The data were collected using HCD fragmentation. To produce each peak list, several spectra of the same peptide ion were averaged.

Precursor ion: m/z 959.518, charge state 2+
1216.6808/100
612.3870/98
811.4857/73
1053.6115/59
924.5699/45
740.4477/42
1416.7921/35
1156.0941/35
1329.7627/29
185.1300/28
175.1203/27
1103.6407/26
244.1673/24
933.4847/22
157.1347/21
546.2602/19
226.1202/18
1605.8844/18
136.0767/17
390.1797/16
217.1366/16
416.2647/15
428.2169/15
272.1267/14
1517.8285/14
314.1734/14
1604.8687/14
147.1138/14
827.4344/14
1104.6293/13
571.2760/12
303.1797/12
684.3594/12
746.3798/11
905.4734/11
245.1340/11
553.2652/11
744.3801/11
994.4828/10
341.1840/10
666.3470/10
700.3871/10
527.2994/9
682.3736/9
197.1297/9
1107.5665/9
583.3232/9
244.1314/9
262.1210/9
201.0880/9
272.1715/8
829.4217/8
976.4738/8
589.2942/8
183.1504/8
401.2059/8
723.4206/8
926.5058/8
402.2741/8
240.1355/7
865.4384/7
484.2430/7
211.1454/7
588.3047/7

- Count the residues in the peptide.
  17 residues long.

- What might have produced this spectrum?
  ALESTSLYEIAQPVLQR
Reliability: very high, 99%

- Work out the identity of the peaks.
    175.12 y1
  303.18 y2
  416.26 y3
  612.39 y5
  740.45 y6
  811.49 y7
  924.57 y8
  1053.61 y9
  1216.68 y10
  1329.76 y11
  1416.79 y12
  1604.87 y14
  185.13 b2
  314.17 b3
  401.21 b4
  865.44 b8
  994.48 b9
  1107.57 b10
  723.42 y6-NH3
  700.39 y12-NH3 2+
  484.24 b5-H2O
  571.28 b6-H2O
  684.36 b7-H2O
  976.47 b9-H2O
  157.13 a2
  197.13 int. PV
  226.12 int. QP
  136.08 imm. Y
  1605.88 y14 M+1

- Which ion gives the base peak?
  Peak at m/z 1216.6808, assigned y10: the last 10 residues (YEIAQPVLQR), charge 1+.

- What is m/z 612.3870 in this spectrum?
  m/z 612.3870 is identified as y5, representing the last 5 residues (PVLQR), charge 1+.